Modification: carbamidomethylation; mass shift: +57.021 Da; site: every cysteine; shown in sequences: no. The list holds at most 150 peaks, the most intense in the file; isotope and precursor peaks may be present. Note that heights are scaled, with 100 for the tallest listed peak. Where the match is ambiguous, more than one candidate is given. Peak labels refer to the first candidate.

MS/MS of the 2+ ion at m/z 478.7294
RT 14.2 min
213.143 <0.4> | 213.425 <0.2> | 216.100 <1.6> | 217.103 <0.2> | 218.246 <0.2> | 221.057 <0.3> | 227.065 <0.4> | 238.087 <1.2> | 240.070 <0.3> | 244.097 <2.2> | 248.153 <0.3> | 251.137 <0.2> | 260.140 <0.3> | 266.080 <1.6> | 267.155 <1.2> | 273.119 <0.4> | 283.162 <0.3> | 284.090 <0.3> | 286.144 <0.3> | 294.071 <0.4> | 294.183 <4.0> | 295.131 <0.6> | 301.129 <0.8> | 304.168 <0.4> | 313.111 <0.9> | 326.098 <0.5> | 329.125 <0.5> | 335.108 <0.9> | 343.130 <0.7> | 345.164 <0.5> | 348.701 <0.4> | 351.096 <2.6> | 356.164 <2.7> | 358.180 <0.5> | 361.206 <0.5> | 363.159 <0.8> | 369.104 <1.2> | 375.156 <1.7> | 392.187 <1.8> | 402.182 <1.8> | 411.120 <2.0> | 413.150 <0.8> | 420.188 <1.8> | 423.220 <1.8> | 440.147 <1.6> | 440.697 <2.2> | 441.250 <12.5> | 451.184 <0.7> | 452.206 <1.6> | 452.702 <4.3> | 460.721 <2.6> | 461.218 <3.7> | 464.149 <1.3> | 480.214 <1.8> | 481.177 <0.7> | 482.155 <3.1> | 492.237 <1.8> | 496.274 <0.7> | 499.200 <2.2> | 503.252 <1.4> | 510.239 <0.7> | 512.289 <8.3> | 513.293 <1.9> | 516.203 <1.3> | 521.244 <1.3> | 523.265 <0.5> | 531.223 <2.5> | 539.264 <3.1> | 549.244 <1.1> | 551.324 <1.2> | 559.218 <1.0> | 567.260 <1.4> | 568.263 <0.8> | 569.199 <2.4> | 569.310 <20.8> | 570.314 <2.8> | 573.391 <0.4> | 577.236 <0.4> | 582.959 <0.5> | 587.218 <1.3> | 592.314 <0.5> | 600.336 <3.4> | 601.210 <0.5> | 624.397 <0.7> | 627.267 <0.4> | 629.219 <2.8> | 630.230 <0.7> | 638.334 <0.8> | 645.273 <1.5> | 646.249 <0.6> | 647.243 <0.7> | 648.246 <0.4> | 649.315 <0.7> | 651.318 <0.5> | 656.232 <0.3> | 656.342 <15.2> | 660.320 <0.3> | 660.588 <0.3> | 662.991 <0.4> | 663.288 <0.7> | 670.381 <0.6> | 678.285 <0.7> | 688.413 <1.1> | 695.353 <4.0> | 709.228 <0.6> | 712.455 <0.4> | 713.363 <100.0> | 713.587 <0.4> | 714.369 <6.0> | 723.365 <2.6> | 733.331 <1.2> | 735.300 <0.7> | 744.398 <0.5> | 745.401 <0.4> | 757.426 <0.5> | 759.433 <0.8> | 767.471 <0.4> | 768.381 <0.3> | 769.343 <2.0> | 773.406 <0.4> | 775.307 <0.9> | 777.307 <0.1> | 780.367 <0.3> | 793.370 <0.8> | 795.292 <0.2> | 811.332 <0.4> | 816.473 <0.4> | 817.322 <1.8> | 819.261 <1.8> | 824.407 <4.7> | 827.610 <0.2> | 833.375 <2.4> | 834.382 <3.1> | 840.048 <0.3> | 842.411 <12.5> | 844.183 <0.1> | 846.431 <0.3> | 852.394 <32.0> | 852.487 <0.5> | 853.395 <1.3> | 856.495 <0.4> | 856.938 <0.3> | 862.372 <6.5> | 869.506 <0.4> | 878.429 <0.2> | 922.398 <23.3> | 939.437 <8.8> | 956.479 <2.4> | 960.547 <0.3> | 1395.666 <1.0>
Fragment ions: 294.183 y2 +FK | 441.250 y3 +F | 512.289 y4 +A | 569.310 y5 +G | 656.342 y6 +S | 713.363 y7 +G | 842.411 y8 +E | 244.097 b2 +NE | 516.203 b6 | 638.334 y6-H2O | 695.353 y7-H2O | 824.407 y8-H2O | 227.065 b2-NH3 | 284.090 b3-NH3 | 645.273 b7-H2O | 646.249 b7-NH3 | 216.100 a2 | 273.119 a3 | 217.103 a2 iso1 | 513.293 y4 iso1 | 570.314 y5 iso1 | 714.369 y7 iso1
Best hit: NEGSGAFFK
Est. probability: 99%
Modifications: none
Molecular formula: C43H61N11O14
Backbone bonds with an ion: 7 of 8
Residues the ladder does not order: F8-K9

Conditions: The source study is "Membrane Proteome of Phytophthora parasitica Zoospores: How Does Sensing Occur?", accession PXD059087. This sample is of Phytophthora nicotianae origin. The protease here was trypsin. The instrument was timsTOF Pro.